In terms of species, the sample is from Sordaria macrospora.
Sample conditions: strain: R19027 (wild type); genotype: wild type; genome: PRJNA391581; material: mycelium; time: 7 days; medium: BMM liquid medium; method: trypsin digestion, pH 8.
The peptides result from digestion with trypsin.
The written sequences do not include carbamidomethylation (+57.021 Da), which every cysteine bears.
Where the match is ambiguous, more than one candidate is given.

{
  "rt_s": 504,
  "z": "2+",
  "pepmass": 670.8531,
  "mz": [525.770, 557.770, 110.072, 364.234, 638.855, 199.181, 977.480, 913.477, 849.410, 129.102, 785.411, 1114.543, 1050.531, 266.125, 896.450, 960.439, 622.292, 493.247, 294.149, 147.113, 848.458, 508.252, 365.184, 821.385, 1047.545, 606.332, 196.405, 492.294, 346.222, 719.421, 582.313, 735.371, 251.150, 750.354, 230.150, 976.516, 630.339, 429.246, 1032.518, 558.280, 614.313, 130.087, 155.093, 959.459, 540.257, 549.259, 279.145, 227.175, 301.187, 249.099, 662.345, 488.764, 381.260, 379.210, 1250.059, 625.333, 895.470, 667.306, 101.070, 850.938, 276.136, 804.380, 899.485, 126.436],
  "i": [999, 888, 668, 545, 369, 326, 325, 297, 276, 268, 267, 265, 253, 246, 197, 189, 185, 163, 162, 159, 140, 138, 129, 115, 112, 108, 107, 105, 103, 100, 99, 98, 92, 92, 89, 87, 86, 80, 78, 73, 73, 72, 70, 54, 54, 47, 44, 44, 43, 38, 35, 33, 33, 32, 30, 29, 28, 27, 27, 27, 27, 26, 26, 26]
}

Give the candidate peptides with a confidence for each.
IIHQNLEQAM(ox)K
Posterior probability: 0.99

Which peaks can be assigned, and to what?
147.11 → y1
294.15 → y2
365.18 → y3
493.25 → y4
622.29 → y5
735.37 → y6
849.41 → y7
977.48 → y8
1114.54 → y9
557.77 → y9++
614.31 → y10++
227.18 → b2
364.23 → b3
492.29 → b4
606.33 → b5
719.42 → b6
848.46 → b7
976.52 → b8
488.76 → b8++
1047.55 → b9
129.10 → y1-H2O
130.09 → y1-NH3
230.15 → y2-CH4SO
276.14 → y2-H2O
301.19 → y3-CH4SO
429.25 → y4-CH4SO
785.41 → y7-CH4SO
913.48 → y8-CH4SO
959.46 → y8-H2O
960.44 → y8-NH3
1050.53 → y9-CH4SO
525.77 → y9-CH4SO++
549.26 → y9-NH3++
582.31 → y10-CH4SO++
346.22 → b3-H2O
199.18 → a2
638.86 → precursor-CH4SO++
662.35 → precursor-NH3++
251.15 → IH internal
266.13 → HQ internal
379.21 → IHQ internal
101.07 → Imm-Q
110.07 → Imm-H

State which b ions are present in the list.
b2, b3, b4, b5, b6, b7, b8 and b9.